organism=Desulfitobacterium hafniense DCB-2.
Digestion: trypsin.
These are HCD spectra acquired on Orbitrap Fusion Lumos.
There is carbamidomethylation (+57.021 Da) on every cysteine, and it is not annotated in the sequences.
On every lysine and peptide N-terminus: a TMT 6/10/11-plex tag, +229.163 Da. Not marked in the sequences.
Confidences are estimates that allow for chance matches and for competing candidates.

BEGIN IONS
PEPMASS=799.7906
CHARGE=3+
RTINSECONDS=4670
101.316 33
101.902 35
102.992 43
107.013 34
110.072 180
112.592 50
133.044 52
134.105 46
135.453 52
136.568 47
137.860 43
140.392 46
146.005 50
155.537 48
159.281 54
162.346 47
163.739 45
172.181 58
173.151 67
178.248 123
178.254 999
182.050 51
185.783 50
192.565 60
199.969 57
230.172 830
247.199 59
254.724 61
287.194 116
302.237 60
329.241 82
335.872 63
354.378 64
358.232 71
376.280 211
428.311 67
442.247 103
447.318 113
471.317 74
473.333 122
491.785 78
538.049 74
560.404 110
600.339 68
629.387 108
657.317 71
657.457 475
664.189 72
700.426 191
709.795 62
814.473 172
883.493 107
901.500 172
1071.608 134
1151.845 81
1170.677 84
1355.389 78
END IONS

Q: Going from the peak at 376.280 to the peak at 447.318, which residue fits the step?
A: The spacing of 71.038 matches alanine (A), whose residue mass is 71.037.

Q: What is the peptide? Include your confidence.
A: VVSNANSVAVVSCSHPLAK
Probability correct: 99%
Runners-up: none

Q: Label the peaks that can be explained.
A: 376.280 (y(1)); 447.318 (y(2)); 560.404 (y(3)); 657.457 (y(4)); 329.241 (b(1)); 428.311 (b(2)); 629.387 (b(4)); 700.426 (b(5)); 814.473 (b(6)); 901.500 (b(7)); 1071.608 (b(9)); 1170.677 (b(10)); 883.493 (b(7)-H2O); 110.072 (H immonium); 133.044 (C(cam) immonium); 230.172 (tag ion)

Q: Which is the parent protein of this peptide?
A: Transcriptional regulator, LysR family (Dhaf_0620, B8FV40), residues 165 to 183.

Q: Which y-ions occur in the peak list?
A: y1, y2, y3 and y4.

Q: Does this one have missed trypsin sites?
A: There are none.